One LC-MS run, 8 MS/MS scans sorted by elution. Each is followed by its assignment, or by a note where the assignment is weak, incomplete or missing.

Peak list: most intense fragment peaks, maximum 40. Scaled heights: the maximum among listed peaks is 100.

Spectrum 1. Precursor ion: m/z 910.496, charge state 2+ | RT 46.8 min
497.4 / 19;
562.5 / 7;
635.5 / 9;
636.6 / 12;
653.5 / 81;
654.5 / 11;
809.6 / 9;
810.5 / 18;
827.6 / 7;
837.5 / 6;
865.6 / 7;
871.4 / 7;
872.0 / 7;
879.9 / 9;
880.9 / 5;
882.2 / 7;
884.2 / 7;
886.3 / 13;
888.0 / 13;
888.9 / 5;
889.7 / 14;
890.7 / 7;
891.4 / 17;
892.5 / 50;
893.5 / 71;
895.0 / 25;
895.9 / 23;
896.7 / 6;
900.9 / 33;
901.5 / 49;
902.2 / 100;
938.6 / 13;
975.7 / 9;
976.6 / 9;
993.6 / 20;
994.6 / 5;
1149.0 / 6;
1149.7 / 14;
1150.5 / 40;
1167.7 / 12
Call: unidentified

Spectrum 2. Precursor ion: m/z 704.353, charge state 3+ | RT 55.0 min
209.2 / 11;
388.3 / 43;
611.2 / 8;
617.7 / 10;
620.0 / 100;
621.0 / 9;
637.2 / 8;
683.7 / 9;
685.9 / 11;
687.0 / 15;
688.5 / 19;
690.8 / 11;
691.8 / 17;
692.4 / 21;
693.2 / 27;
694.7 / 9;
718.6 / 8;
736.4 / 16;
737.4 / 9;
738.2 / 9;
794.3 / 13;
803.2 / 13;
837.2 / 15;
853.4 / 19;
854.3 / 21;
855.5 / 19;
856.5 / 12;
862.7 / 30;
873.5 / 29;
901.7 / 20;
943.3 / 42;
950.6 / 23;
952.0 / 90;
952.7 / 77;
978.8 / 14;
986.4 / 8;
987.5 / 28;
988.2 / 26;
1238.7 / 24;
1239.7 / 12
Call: HATEVVVHPC[Carbamidomethyl]ATNGMLPGSK[Label:13C(6)], 0.90
Matched peaks: b2 = 209.2 | y12++ = 620.0 | b6 = 637.2 | y13++ = 688.5 | b7 = 736.4 | y14++ = 738.2 | b15++ = 803.2 | y16++ = 837.2 | b8-H2O = 855.5 | b8-H2O M+1 = 856.5 | b8 = 873.5 | y17++ = 901.7 | y18++ = 952.0 | y19-H2O++ = 978.8 | y19++ = 987.5 | y12 = 1238.7 | y12 M+1 = 1239.7

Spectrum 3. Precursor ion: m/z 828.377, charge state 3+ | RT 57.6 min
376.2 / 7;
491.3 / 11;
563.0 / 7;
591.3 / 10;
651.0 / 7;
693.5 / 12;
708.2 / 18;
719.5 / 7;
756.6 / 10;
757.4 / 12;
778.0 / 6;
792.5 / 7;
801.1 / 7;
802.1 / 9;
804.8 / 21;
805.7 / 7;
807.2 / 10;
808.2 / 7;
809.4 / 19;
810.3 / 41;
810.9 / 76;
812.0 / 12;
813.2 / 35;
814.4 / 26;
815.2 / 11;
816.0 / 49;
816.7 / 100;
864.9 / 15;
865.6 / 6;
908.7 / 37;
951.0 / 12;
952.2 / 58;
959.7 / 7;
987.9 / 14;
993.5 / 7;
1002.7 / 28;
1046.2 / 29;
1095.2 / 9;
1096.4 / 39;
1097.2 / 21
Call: QYTSTSSSQVNLGMYHSDTNTR[Label:13C(6)], 0.90
Matched peaks: b3-NH3 = 376.2 | y11++ = 651.0 | y12++ = 708.2 | y13++ = 757.4 | y15++ = 864.9 | y16++ = 908.7 | y17++ = 952.2 | y18-H2O++ = 993.5 | y18++ = 1002.7 | y19++ = 1046.2 | y20++ = 1096.4

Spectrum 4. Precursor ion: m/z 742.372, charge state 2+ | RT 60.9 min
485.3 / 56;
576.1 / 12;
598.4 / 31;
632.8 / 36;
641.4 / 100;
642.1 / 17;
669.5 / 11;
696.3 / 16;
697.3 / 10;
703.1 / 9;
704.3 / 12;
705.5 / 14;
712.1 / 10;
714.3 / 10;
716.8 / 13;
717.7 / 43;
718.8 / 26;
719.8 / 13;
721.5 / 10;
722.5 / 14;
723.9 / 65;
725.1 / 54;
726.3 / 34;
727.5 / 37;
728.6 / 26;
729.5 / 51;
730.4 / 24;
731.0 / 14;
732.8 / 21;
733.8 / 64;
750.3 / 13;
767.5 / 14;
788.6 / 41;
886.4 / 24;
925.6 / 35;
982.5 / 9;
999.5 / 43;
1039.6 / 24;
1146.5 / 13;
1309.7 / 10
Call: SDNQNHALIFYR[Label:13C(6)], 0.85; else something unlisted, 0.15
Matched peaks: y10++ = 641.4 | b6 = 696.3 | y5 = 717.7 | y5 M+1 = 718.8 | precursor-H2O++ = 733.8 | b7-NH3 = 750.3 | b7 = 767.5 | y6 = 788.6 | y7 = 925.6 | y8 = 1039.6

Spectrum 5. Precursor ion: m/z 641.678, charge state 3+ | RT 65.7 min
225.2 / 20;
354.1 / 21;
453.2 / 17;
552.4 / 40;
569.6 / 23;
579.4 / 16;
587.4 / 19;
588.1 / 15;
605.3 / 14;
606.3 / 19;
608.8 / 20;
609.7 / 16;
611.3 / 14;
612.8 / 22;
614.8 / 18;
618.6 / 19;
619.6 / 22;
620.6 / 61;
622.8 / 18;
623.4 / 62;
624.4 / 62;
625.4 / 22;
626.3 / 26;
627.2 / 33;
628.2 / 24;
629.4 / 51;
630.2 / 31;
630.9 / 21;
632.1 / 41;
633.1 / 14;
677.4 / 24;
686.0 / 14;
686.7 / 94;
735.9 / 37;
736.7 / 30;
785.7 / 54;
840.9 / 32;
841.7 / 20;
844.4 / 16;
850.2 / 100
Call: SHEVVPTPLIHQISGM[Oxidation]R[Label:13C(6)], 0.30; else SHEVVPTPLIH[Oxidation]QISGMR[Label:13C(6)], 0.20; else SHEVVP[Oxidation]TPLIHQISGMR[Label:13C(6)], 0.15; else SHEVVPTP[Oxidation]LIHQISGMR[Label:13C(6)], 0.10; else something unlisted, 0.25
The fragments leave the site open.
Matched peaks (best match): b2 = 225.2 | b3 = 354.1 | b4 = 453.2 | b5 = 552.4 | y10++ = 587.4 | b11++ = 606.3 | y16+++ = 612.8 | y12++ = 686.7 | y13++ = 735.9 | y14++ = 785.7 | y15++ or y7 = 850.2

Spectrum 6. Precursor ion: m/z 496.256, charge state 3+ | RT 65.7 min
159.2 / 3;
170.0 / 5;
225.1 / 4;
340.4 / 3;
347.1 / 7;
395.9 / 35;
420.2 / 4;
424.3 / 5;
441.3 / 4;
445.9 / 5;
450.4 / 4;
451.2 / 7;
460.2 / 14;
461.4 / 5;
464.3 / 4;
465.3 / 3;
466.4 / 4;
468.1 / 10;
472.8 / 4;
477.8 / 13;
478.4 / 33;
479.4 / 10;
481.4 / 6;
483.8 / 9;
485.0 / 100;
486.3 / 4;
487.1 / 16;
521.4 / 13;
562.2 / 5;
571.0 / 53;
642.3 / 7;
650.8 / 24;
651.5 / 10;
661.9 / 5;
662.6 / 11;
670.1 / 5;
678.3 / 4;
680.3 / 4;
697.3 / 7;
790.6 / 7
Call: WC[Carbamidomethyl]VNHPEILGQK[Label:13C(6)], 0.99
Matched peaks: b2 = 347.1 | y7++ = 395.9 | y4 = 451.2 | y8++ = 464.3 | y9++ = 521.4 | y10++ = 571.0 | y11++ = 650.8 | b5 = 697.3 | y7 = 790.6

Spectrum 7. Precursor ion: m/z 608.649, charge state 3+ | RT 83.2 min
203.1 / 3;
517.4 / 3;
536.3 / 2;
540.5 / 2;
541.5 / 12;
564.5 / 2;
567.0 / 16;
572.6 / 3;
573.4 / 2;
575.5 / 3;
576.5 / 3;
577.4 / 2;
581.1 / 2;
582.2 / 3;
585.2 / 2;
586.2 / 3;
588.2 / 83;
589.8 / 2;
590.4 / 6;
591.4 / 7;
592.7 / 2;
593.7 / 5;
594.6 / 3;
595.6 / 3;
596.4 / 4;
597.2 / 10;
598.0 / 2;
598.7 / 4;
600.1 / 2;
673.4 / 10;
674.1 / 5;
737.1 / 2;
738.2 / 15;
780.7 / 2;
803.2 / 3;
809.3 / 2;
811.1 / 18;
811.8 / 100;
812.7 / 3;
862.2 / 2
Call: TTFENVVTNLTGHTQR[Label:13C(6)], 0.90
Matched peaks: b2 = 203.1 | y9++ = 517.4 | y14+++ = 541.5 | y10++ = 567.0 | y12++ = 673.4 | y13++ = 738.2 | y14++ = 811.8 | y15++ = 862.2

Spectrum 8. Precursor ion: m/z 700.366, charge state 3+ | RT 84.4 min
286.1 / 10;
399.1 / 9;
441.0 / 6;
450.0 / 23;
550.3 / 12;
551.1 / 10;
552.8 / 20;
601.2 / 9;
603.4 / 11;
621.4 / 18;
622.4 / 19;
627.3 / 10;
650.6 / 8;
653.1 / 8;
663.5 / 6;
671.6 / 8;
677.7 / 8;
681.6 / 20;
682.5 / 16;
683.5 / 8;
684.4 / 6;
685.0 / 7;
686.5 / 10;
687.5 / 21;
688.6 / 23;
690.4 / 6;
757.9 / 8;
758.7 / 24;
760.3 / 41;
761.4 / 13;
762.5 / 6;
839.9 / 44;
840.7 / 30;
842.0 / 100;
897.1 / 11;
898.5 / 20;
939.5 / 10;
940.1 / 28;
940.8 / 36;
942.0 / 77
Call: SESIYSQVTSLHPAYIAAR[Label:13C(6)], 0.90
Matched peaks: b3-H2O = 286.1 | y10++ = 552.8 | y11++ = 603.4 | y12++ = 653.1 | y18+++ = 671.6 | y14++ = 760.3 | y15++ = 842.0 | y16++ = 898.5 | y17++ = 942.0

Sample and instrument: Species of origin: Saccharomyces cerevisiae. Cleavage enzyme: trypsin. The peptides were measured on LTQ Orbitrap. Expect fragment mass errors of up to 0.5 m/z.